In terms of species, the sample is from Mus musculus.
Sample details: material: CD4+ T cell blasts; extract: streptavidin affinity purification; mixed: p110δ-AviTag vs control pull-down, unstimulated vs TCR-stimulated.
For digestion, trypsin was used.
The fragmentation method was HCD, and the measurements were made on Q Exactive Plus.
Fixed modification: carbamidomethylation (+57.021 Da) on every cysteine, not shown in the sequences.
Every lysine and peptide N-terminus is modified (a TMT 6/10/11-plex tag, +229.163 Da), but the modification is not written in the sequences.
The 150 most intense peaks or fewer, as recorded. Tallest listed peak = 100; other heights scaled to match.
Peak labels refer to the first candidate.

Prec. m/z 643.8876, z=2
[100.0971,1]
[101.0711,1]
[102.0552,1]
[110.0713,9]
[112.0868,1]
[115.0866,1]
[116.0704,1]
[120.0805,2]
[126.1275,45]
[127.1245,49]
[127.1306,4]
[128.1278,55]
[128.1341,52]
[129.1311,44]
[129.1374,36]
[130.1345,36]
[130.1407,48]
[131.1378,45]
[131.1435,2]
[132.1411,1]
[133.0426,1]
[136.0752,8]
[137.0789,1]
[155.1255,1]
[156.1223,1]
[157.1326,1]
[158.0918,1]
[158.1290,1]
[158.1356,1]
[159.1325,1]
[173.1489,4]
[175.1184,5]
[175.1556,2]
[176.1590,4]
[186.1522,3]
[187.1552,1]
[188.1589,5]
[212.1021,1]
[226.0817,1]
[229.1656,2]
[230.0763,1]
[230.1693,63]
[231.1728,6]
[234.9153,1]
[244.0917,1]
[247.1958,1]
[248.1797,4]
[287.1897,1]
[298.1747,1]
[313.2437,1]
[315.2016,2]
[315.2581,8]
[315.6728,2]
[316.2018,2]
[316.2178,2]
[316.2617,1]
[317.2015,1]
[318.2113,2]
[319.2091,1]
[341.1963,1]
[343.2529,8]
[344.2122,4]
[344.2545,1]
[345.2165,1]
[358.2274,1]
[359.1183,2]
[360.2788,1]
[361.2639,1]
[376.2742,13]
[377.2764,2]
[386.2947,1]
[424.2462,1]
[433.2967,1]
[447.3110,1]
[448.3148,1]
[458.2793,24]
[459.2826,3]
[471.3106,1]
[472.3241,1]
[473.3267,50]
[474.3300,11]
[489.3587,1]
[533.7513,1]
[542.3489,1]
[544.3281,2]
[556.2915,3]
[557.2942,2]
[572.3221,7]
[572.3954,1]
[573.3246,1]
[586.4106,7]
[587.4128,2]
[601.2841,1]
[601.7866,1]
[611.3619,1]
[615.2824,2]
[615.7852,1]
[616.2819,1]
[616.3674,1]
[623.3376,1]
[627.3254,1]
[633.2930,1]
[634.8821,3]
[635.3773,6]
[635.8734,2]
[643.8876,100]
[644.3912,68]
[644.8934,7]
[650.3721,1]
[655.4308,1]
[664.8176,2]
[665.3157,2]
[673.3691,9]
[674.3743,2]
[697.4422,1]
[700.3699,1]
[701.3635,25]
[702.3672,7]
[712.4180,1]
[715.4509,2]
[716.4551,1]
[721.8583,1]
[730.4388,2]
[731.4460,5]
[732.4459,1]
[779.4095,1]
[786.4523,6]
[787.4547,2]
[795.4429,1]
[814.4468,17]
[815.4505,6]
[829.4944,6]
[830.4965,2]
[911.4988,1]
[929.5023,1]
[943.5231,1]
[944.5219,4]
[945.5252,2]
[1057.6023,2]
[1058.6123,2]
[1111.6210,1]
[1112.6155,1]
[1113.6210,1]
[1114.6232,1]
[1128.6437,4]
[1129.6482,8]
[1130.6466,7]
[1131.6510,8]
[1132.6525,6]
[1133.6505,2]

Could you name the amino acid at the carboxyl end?
K, that is, lysine.

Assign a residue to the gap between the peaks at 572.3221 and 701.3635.
Delta = 129.0414; match: glutamate (E) (residue mass 129.0426).

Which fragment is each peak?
{"102.0552": "Imm-E", "126.1275": "reporter ion", "127.1245": "reporter ion", "127.1306": "reporter ion", "128.1278": "reporter ion", "128.1341": "reporter ion", "129.1311": "reporter ion", "129.1374": "reporter ion", "130.1345": "reporter ion", "130.1407": "reporter ion", "131.1378": "reporter ion", "131.1435": "reporter ion", "132.1411": "reporter ion isotope", "226.0817": "internal NE-H2O", "230.0763": "internal DN", "230.1693": "cleaved tag", "231.1728": "cleaved tag isotope", "244.0917": "internal NE", "315.2581": "a_1", "343.2529": "b_1", "344.2545": "b_1 isotope", "358.2274": "y_4++", "359.1183": "internal DNE", "376.2742": "y_1", "377.2764": "y_1 isotope", "458.2793": "b_2", "459.2826": "b_2 isotope", "473.3267": "y_2", "474.3300": "y_2 isotope", "544.3281": "a_3", "572.3221": "b_3", "573.3246": "b_3 isotope", "586.4106": "y_3", "587.4128": "y_3 isotope", "634.8821": "precursor-H2O++", "635.3773": "precursor-NH3++", "635.8734": "precursor-NH3++ isotope", "643.8876": "precursor++", "644.3912": "precursor++ isotope", "644.8934": "precursor++ 2nd isotope", "673.3691": "a_4", "674.3743": "a_4 isotope", "697.4422": "y_4-H2O", "701.3635": "b_4", "702.3672": "b_4 isotope", "715.4509": "y_4", "716.4551": "y_4 isotope", "786.4523": "a_5", "787.4547": "a_5 isotope", "814.4468": "b_5", "815.4505": "b_5 isotope", "829.4944": "y_5", "830.4965": "y_5 isotope", "911.4988": "b_6", "944.5219": "y_6", "945.5252": "y_6 isotope"}

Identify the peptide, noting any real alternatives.
LDNELPK (high, 99%)